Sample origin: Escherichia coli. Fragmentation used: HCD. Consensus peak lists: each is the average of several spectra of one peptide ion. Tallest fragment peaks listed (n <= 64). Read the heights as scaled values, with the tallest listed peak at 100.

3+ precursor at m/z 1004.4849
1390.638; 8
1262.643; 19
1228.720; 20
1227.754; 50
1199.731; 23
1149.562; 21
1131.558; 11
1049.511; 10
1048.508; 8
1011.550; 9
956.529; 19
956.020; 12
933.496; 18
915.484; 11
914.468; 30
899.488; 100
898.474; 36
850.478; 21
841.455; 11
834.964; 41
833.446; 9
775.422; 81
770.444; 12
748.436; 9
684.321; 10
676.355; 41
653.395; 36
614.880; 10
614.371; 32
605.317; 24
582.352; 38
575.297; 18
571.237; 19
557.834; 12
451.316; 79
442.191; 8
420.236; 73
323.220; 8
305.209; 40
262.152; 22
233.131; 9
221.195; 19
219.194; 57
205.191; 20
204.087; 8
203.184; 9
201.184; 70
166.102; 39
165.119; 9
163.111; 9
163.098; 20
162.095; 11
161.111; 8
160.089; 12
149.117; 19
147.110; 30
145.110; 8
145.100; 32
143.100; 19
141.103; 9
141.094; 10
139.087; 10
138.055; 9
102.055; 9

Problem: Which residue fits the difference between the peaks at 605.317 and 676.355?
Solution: The residue matching the gap of 71.038 is alanine (A), residue mass 71.037.

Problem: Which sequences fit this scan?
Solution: [+304.2054]-N[+0.9840]GQAVGTN[+0.9840]TIGSSEAC[+57.0215]M[+15.9949]LGGMAMK[+304.2054] (very high, 99%)

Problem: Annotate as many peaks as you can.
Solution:
ion	m/z
b5	775.42
y1	451.32
b1	420.24
b4	676.36
tag ion	305.21
y2	582.35
y6	898.47
y3	653.40
b3	605.32
b9	1149.56
b10	1262.64
b7	933.50
b7-H2O	915.48
y5	841.46
b9-H2O	1131.56
b8 13C	1049.51
imm(E)	102.06
y7	1011.55
b8	1048.51

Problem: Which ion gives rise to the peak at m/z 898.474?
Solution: The peak at m/z 898.474 is the ion y6, which here means the last 6 residues (GGMAMK), charge 1+.